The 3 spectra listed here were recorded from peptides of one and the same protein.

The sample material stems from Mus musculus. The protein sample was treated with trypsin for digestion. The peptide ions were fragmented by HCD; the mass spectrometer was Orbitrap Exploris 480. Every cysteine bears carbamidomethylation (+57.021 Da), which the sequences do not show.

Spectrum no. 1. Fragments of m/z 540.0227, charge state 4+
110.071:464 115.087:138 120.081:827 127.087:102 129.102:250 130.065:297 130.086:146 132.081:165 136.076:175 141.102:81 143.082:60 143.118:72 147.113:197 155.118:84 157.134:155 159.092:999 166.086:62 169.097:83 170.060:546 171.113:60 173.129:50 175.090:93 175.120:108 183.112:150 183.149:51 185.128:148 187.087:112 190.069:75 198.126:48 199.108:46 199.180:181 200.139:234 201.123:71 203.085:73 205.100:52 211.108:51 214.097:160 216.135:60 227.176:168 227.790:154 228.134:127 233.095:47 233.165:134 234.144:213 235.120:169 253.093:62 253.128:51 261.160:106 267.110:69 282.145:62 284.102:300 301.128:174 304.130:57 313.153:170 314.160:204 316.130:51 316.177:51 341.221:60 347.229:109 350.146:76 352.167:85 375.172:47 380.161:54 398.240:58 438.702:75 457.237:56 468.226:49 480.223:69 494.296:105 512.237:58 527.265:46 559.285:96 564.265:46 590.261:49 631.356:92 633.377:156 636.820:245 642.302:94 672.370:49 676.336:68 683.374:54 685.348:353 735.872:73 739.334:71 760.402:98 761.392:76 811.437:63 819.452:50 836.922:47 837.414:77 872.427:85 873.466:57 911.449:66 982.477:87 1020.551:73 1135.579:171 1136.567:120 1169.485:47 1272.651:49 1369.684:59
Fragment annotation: 147.113 = y1 +K | 234.144 = y2 +S | 347.229 = y3 +L | 494.296 = y4 +F | 631.356 = y5 +H | 316.177 = y5 2+ | 760.402 = y6 +E | 1020.551 = y8 +FI | 1135.579 = y9 +D | 1272.651 = y10 +H | 636.820 = y10 2+ | 1369.684 = y11 +P | 685.348 = y11 2+ | 457.237 = y11 3+ | 735.872 = y12 2+ +T | 872.427 = y15 2+ +AAM | 301.128 = b2 +WN | 129.102 = y1-H2O | 130.086 = y1-NH3 | 216.135 = y2-H2O | 559.285 = y9-H2O 2+ | 676.336 = y11-H2O 2+ | 284.102 = b2-NH3 | 468.226 = b4-NH3 | 115.087 = internal AA-CO | 143.082 = internal AA | 157.134 = internal LA-CO | 171.113 = internal TP-CO | 173.129 = internal LS-CO | 175.090 = internal AM-CO | 183.112 = internal LS-H2O | 185.128 = internal LA | 199.108 = internal TP | 200.139 = internal NL-CO | 201.123 = internal LS | 203.085 = internal AM | 205.100 = internal MT-CO | 228.134 = internal NL | 233.095 = internal MT | 233.165 = internal FI-CO | 235.120 = internal PH | 253.093 = internal HD | 261.160 = internal FI | 267.110 = internal EH | 304.130 = internal AMT | 350.146 = internal PHD | 375.172 = internal AAMT | 527.265 = internal FIEH | 110.071 = imm. H | 120.081 = imm. F | 159.092 = imm. W
Suggested sequence: WNLAAMTPHDFIEHFLSK
Chance of being right: 90%
Other contenders: none found

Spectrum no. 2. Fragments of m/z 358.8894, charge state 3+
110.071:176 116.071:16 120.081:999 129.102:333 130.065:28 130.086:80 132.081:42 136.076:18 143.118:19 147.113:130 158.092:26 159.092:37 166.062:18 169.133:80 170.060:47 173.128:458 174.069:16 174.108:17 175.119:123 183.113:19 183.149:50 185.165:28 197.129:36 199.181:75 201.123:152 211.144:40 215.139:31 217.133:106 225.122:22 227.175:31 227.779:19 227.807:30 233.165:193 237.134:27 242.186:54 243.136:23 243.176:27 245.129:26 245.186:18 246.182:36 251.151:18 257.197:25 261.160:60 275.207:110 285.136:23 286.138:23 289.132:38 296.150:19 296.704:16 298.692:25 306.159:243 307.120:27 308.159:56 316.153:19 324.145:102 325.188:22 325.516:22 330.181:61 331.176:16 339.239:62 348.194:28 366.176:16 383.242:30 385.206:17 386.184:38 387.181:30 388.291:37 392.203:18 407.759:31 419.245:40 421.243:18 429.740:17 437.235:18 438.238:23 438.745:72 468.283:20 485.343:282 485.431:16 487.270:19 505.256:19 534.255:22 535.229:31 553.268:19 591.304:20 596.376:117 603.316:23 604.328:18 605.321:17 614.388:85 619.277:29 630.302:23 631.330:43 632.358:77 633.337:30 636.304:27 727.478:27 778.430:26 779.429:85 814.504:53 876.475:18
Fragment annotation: 147.113 = y1 +K | 275.207 = y2 +K | 388.291 = y3 +L | 485.343 = y4 +P | 243.176 = y4 2+ | 614.388 = y5 +E | 727.478 = y6 +L | 814.504 = y7 +S | 407.759 = y7 2+ | 261.160 = b2 +FL | 348.194 = b3 +S | 129.102 = y1-H2O | 130.086 = y1-NH3 | 257.197 = y2-H2O | 596.376 = y5-H2O | 298.692 = y5-H2O 2+ | 330.181 = b3-H2O | 233.165 = a2 | 339.239 = internal PLK | 468.283 = internal EPLK | 120.081 = imm. F
Suggested sequence: FLSLEPLKK
Chance of being right: 99%
Other contenders: none found

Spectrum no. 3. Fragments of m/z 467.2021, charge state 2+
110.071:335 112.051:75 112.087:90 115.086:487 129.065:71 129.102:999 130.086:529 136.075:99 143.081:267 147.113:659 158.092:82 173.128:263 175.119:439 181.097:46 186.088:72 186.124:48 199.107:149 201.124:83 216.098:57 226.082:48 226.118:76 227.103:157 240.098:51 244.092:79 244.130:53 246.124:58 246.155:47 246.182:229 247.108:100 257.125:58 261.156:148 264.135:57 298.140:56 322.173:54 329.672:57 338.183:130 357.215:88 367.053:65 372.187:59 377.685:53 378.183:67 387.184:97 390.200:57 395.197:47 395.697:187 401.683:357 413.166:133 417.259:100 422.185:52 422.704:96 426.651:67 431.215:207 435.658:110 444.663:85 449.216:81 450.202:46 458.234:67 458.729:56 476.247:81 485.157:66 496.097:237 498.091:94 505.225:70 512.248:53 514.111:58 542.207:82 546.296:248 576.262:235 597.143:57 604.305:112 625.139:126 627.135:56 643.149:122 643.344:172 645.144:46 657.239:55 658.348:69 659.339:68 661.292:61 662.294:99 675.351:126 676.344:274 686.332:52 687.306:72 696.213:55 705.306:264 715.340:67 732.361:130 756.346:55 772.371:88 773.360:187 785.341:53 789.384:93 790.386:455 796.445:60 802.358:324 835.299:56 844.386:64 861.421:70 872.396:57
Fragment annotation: 147.113 = y1 +K | 261.156 = y2 +N | 390.200 = y3 +E | 505.225 = y4 +D | 576.262 = y5 +A | 705.306 = y6 +E | 802.358 = y7 +P | 401.683 = y7 2+ | 129.102 = y1-H2O | 130.086 = y1-NH3 | 244.130 = y2-NH3 | 372.187 = y3-H2O | 298.140 = internal PEA | 413.166 = internal PEAD | 542.207 = internal PEADE
Suggested sequence: MPEADENK
Chance of being right: 99%
Other contenders: none found

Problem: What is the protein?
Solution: G1/S-specific cyclin-D1 (Ccnd1, P25322).

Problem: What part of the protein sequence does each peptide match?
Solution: FLSLEPLKK (88-96), WNLAAMTPHDFIEHFLSK (150-167), MPEADENK (168-175).

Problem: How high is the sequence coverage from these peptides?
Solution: The peptides include 35 of the 295 residues of the protein (12%).